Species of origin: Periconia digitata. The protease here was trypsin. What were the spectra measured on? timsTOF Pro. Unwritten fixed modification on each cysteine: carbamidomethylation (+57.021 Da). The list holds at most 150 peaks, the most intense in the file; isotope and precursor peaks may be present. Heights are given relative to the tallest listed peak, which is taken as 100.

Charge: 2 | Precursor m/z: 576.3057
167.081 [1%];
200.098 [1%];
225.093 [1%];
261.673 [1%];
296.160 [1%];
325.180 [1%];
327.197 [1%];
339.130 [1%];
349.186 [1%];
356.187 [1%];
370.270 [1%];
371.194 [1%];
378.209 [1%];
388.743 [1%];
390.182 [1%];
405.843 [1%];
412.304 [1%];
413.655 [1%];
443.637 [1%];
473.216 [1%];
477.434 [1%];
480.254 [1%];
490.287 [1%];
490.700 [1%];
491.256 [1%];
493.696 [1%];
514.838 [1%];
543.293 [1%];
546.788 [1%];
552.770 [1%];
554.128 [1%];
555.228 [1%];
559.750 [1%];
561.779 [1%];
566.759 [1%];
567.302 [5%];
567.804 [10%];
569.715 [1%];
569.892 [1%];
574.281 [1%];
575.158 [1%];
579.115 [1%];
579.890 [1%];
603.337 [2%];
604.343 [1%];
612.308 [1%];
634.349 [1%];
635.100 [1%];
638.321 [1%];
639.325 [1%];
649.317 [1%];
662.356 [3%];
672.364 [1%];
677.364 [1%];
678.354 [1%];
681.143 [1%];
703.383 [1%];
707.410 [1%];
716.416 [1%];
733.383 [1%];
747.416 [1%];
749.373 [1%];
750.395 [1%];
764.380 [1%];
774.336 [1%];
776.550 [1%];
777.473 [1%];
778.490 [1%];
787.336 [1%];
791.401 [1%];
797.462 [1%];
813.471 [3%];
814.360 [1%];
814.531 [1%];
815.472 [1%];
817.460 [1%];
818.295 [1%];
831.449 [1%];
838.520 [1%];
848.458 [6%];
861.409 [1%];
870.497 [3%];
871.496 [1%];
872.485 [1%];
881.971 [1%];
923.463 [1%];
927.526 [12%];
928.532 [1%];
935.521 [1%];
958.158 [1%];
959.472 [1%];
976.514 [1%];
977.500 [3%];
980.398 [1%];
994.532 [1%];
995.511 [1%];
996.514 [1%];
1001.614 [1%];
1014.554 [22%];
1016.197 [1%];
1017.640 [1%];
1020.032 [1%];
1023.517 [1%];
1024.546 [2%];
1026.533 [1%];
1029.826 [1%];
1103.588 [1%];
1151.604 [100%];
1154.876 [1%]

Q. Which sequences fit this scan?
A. HSGGPLISLDR [99%]

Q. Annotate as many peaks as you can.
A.
y5: 603.337
y6: 716.416
y7: 813.471
y8: 870.497
y9: 927.526
y10: 1014.554
b2: 225.093
b7: 662.356
b8: 749.373
b10: 977.500
b10-H2O: 959.472
b10-H2O 2+: 480.254
parent-H2O 2+: 567.302
parent-NH3 2+: 567.804
parent: 1151.604
y5 M+1: 604.343
y8 M+1: 871.496
y9 M+1: 928.532

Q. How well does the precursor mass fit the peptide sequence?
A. Referenced to the computed m/z of 576.3120, the error is -11.0 ppm.

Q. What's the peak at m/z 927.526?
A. m/z 927.526 is assigned as y9, that is, the last 9 residues (GGPLISLDR), charge 1+.

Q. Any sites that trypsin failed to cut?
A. No missed cleavages.

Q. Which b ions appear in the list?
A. b2, b7, b8 and b10.